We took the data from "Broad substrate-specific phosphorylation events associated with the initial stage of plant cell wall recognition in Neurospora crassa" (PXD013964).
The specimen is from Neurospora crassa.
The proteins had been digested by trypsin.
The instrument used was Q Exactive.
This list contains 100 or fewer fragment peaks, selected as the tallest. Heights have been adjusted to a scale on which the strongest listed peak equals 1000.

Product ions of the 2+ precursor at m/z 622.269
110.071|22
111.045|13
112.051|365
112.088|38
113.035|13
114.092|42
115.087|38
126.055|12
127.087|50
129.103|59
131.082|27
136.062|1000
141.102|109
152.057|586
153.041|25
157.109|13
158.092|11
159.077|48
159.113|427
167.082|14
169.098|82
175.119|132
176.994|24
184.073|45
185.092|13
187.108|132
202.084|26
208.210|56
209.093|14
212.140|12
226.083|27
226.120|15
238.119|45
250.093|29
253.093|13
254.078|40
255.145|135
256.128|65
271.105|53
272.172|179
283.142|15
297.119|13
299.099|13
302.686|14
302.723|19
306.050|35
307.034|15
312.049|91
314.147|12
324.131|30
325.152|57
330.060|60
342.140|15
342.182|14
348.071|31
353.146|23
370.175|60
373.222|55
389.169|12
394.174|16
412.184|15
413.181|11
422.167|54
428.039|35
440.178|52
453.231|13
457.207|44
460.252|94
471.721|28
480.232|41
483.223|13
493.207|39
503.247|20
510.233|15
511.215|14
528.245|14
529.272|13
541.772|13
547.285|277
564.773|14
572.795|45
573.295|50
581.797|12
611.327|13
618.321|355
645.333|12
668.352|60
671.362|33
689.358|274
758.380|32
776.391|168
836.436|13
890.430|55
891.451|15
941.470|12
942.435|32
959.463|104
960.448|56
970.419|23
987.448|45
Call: SVS[Phospho]NSAASSTPR
Conf.: confident, 99%
Modifications: phosphorylation on S3; Monoisotopic mass: 1242.5242 Da; Intensity explained: 41%; Backbone bonds with an ion: 10 of 11; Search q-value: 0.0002; Source protein: Ornithine carbamoyltransferase, mitochondrial (arg-12, Q1K5I2); Order taken from the database: S1-V2
Explained peaks:
mz,ion
175.119,y1
272.172,y2
373.222,y3
460.252,y4
547.285,y5
618.321,y6
689.358,y7
776.391,y8
890.430,y9
187.108,b2
157.109,y1-18
158.092,y1-17
255.145,y2-17
529.272,y5-18
758.380,y8-18
959.463,y10-98
480.232,y10-98^2+
169.098,b2-18
256.128,b3-98
370.175,b4-98
457.207,b5-98
528.245,b6-98
159.113,a2
112.088,imm R-17